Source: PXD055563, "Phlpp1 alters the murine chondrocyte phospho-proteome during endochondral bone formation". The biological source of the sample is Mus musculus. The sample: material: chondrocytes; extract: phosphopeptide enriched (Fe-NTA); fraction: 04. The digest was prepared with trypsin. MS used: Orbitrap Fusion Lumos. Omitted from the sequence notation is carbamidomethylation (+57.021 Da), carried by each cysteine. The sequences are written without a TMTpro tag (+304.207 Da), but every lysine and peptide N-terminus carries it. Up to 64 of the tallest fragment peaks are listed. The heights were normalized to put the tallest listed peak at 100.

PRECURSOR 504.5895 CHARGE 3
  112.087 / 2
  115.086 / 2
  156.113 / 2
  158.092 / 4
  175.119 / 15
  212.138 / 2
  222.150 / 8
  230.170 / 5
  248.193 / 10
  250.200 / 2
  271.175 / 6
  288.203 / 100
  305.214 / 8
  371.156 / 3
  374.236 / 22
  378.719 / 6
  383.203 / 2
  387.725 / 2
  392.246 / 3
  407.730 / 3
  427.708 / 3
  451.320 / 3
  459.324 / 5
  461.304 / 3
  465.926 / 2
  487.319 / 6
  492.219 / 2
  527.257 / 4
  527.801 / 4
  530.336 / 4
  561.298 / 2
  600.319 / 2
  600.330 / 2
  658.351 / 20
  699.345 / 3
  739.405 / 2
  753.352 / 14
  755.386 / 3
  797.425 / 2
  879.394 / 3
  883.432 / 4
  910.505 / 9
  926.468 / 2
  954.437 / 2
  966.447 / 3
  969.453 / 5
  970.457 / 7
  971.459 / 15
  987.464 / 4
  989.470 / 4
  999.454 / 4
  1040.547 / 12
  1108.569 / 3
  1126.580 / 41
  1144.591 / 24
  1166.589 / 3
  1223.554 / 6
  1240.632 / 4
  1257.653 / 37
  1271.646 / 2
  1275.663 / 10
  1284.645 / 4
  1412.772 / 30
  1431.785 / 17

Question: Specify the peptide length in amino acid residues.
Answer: A total of 10 residues.

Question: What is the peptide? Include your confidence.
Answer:
1. S(+79.97)PERPTGDLR: 0.99

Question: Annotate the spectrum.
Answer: {"imm R-NH3": 112.087, "y1-NH3+": 158.092, "y1+": 175.119, "y2-NH3+": 271.175, "y2+": 288.203, "intact tag": 305.214, "internal PTGD": 371.156, "b4-H3PO4++": 378.719, "internal PER": 383.203, "y7++": 407.730, "b4++": 427.708, "y5+": 561.298, "b3-H3PO4+": 600.330, "y6+": 658.351, "y7-NH3+": 797.425, "y8-NH3+": 926.468, "y9+": 1040.547, "b8-H3PO4+": 1126.580}

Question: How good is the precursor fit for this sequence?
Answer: We calculate m/z 504.5895, so the error is +0.1 ppm.

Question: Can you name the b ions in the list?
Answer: b4.

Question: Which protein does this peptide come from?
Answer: Zinc finger CCCH domain-containing protein 13 (Zc3h13, E9Q784), residues 77 to 86.